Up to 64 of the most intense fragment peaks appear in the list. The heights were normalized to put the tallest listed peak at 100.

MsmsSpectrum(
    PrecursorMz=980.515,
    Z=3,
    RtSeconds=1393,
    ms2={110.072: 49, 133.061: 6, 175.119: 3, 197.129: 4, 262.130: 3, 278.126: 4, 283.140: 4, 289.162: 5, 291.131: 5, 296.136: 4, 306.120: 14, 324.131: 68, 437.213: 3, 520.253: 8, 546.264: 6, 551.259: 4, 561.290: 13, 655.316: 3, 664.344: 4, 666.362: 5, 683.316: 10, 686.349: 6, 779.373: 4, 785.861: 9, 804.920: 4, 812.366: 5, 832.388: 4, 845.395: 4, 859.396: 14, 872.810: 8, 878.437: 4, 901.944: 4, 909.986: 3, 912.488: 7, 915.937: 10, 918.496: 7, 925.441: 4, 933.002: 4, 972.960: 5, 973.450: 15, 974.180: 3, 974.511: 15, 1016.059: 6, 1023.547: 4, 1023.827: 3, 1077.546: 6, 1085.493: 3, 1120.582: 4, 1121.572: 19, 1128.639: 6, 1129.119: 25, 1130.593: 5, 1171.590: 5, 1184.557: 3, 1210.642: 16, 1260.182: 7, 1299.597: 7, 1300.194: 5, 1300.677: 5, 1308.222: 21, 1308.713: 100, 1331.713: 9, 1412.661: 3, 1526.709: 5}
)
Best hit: EGHPVYPQ[+0.9840]LRPGYIPIPVLHEGAENR (prob. 85%); or other (prob. 15%)
Mods: deamidation on Q8 | Molecular formula: C134H203N37O38 | Calculated mass: 2938.5090 Da | Intensity explained: 68% | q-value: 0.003 | From protein: BAG family molecular chaperone regulator 3 (BAG3, O95817) | Location: 81-106 | Taxon: Homo sapiens | Measured neutral mass: 2938.523 Da
Peak labels: 1308.713 y23++ | 324.131 b3 | 110.072 imm(H) | 1129.119 y20++ | 1121.572 y10 | 1210.642 y21++ | 974.511 precursor-H2O+++ | 306.120 b3-H2O | 561.290 y10++ | 683.316 b6 | 1331.713 y12 | 872.810 y23+++ | 520.253 b5 | 1260.182 y22++ | 918.496 y24+++ | 546.264 y5 | 1016.059 y18++ | 1300.194 y23-NH3++ | 289.162 y2 | 812.366 y7 | 666.362 y12++ | 925.441 y8 | 804.920 b14++ | 1120.582 y20-NH3++ | 197.129 internal-PV | 296.136 a3 | 909.986 b16++ | 437.213 internal-LHEG | 175.119 y1

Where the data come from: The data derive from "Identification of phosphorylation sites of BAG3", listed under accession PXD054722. The sample originates from Homo sapiens. Conditions of this sample: strain: HEK293; material: cells; genotype: BAG3-FLAG + empty Myc vector; extract: anti-FLAG immunoprecipitate, BAG3 gel band, trypsin digest. Protein cleavage by trypsin. Instrument = Q Exactive; fragmentation = HCD.